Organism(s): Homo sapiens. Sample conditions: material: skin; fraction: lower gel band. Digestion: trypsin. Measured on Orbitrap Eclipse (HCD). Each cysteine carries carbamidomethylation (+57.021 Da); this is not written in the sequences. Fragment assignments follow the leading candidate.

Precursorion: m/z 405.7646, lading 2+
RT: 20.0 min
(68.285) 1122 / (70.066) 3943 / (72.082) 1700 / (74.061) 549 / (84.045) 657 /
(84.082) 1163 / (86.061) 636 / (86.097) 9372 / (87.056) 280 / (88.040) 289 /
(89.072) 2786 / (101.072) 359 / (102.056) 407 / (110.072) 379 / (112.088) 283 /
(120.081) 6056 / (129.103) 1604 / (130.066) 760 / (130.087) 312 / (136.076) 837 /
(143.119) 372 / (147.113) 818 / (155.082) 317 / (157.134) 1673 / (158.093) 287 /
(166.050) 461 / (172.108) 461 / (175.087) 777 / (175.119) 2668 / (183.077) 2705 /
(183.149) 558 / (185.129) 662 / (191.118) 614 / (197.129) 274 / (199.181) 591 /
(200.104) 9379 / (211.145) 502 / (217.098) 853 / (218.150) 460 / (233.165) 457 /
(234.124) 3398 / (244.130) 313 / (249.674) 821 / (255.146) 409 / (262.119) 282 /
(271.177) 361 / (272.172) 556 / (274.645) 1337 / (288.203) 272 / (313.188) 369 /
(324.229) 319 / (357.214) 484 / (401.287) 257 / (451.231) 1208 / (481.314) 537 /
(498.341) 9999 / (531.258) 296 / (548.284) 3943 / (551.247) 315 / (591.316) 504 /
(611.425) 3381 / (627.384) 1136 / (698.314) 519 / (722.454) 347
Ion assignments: 175.119 = y1 +R, 288.203 = y2 +L, 401.287 = y3 +I, 498.341 = y4 +P, 249.674 = y4++, 611.425 = y5 +I, 200.104 = b2 +AQ, 313.188 = b3 +I, 158.093 = y1-NH3, 271.177 = y2-NH3, 481.314 = y4-NH3, 722.454 = y6-NH3, 183.077 = b2-NH3, 172.108 = a2, 183.149 = int. IP-CO, 211.145 = int. IP, 324.229 = int. IPI, 70.066 = imm. P, 84.045 = imm. Q-NH3, 86.097 = imm. L/I, 101.072 = imm. Q, 112.088 = imm. R-NH3
Possible identities:
1. AQIPILR, 0.70
2. AQILPIR, 0.10
3. none of these, 0.20
Precursor neutral mass: 809.515 Da